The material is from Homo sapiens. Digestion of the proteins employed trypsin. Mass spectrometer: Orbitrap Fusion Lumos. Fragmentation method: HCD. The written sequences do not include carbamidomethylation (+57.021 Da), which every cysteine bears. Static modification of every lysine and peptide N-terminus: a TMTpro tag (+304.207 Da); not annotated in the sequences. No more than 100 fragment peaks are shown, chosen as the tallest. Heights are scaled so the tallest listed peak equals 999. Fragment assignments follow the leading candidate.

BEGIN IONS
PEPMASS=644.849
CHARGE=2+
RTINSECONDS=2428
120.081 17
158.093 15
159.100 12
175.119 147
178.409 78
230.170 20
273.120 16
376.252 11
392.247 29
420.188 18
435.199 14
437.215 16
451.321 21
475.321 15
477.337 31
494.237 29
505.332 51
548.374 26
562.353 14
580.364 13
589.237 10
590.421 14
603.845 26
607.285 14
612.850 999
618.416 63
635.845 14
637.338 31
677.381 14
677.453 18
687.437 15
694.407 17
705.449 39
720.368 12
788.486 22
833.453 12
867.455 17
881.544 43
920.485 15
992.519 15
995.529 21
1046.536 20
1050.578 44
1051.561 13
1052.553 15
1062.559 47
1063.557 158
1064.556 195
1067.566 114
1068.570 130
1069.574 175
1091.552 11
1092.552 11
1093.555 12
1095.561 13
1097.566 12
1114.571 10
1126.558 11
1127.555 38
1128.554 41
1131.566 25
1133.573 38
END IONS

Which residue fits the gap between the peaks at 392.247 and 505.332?
For a gap of 113.085, the match is leucine or isoleucine (L/I), with residue mass 113.084.

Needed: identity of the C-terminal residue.
Arginine, written R.

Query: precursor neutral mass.
Result 1287.683 Da; calc: (m/z − 1.00728) × 2.

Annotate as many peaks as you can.
120.081: imm(F), 158.093: y1-NH3, 175.119: y1, 273.120: y2-NH3, 392.247: b1, 420.188: y3-NH3, 437.215: y3, 477.337: a2, 505.332: b2, 590.421: a3, 607.285: y5-CH4SO, 612.850: precursor-CH4SO(2+), 618.416: b3, 635.845: precursor-H2O(2+), 677.453: a4, 687.437: b4-H2O, 705.449: b4, 720.368: y6-CH4SO, 788.486: b5-CH4SO, 833.453: y7-CH4SO, 1050.578: b7-CH4SO, 1114.571: b7

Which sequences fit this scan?
* SIISM(ox)FDR (prob. 99%)

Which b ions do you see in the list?
b1, b2, b3, b4 and b7.

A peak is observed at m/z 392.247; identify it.
mz=392.247; ion=b1; description=the first residue (S), charge 1+

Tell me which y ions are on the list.
y1 and y3.

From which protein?
Programmed cell death protein 6 (PDCD6, O75340), residues 67 to 74.